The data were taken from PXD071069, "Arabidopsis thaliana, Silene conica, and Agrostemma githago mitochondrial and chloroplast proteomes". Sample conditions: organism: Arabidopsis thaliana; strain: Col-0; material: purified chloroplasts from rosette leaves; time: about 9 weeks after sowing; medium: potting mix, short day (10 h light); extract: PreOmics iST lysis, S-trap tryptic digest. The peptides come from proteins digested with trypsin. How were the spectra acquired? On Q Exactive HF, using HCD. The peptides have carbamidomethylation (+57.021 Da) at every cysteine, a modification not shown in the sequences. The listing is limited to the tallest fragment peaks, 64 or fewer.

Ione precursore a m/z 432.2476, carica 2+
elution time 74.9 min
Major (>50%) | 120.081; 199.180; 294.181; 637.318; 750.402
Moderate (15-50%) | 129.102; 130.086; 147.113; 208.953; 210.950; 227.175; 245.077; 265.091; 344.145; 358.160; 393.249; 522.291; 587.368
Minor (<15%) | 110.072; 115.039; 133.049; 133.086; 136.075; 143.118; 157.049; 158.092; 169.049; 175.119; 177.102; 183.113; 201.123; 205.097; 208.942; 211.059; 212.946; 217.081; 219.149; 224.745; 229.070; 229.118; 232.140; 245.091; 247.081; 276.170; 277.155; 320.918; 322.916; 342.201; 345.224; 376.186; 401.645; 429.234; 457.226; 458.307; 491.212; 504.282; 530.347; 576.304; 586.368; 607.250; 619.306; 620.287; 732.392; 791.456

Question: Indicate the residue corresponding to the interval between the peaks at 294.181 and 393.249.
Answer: The residue matching the gap of 99.068 is valine (V), residue mass 99.068.

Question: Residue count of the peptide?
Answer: 7 residues long.

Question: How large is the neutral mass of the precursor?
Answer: 862.481 Da, the result of (m/z minus 1.00728) times 2.

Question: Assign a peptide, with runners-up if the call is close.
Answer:
* LLDEVFK	99%

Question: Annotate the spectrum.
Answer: 120.081 (imm. F), 129.102 (y1-H2O), 130.086 (y1-NH3), 147.113 (y1), 199.180 (a2), 201.123 (internal-LD-CO), 217.081 (internal-DE-CO), 227.175 (b2), 229.118 (internal-LD), 245.077 (internal-DE), 276.170 (y2-H2O), 277.155 (y2-NH3), 294.181 (y2), 342.201 (b3), 344.145 (internal-DEV), 358.160 (internal-LDE), 376.186 (internal-EVF), 393.249 (y3), 457.226 (internal-LDEV), 491.212 (internal-DEVF), 504.282 (y4-H2O), 522.291 (y4), 619.306 (y5-H2O), 620.287 (y5-NH3), 637.318 (y5), 732.392 (y6-H2O), 750.402 (y6)

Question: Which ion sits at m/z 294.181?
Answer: The ion observed at m/z 294.181 is y2. It represents the last 2 residues (FK), charge 1+.

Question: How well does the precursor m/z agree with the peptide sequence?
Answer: Calculation gives m/z 432.2473, hence an error of +0.7 ppm.